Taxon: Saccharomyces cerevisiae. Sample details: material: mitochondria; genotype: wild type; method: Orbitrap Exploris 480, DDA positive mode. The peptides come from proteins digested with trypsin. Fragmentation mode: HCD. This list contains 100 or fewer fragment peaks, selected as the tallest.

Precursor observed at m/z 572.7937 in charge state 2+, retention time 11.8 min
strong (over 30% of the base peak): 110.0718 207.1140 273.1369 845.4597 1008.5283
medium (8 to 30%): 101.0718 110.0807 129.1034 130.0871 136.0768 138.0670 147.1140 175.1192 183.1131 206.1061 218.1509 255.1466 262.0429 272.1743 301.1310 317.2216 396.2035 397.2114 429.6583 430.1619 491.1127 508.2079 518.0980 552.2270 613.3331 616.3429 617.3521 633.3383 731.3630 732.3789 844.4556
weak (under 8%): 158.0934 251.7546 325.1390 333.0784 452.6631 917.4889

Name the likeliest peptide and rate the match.
HYLDTATAPR
Probability: 99%

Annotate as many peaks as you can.
110.0718 = immonium H, 136.0768 = immonium Y, 158.0934 = y1-NH3, 175.1192 = y1, 255.1466 = y2-NH3, 272.1743 = y2, 273.1369 = a2, 301.1310 = b2, 396.2035 = b3-H2O, 616.3429 = y6, 731.3630 = y7, 844.4556 = y8

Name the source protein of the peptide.
Cytochrome b-c1 complex subunit 6, mitochondrial (QCR6, P00127), residues 132 to 141.

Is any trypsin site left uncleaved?
No missed sites.

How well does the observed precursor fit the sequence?
That is an error of +4.9 ppm, since the calculated m/z is 572.7909.